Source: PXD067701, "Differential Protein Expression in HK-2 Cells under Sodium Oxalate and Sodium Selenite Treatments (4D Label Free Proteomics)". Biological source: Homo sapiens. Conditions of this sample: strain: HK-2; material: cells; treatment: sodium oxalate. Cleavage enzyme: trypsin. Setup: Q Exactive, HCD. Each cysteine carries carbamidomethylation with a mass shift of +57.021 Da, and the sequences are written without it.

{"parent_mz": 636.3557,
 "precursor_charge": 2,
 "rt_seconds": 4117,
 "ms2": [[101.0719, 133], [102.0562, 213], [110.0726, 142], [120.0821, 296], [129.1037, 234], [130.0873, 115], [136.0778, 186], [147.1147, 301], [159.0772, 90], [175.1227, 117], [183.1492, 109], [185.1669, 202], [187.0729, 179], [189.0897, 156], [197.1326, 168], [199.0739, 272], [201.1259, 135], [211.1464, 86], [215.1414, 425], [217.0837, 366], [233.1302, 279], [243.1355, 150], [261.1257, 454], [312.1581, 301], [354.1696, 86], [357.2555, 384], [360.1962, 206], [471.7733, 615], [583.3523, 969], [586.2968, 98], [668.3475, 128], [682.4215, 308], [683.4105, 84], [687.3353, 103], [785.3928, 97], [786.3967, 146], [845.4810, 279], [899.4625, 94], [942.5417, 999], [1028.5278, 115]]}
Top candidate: DTLPYVPEPIK [0.99]
Elemental formula: C60H94N12O18
Error: +12.5 ppm
Share of listed intensity explained: 76%
Backbone bonds with an ion: 7 of 10
Taxon: Homo sapiens
Neutral mass: 1270.697 Da
Specificity: one end was not made by the enzyme
Residues the ladder does not order: D1-T2, P7-E8, P9-I10
Peak labels: y1 at 147.11; y3 at 357.26; y5 at 583.35; y6 at 682.42; y7 at 845.48; y8 at 942.54; y8++ at 471.77; b2 at 217.08; y1-H2O at 129.10; y1-NH3 at 130.09; b2-H2O at 199.07; b3-H2O at 312.16; a2 at 189.09; internal VP at 197.13; internal LP at 211.15; internal TL at 215.14; internal PY-CO at 233.13; internal PY at 261.13; internal PYV at 360.20; internal PYVPE at 586.30; imm(E) at 102.06; imm(Y) at 136.08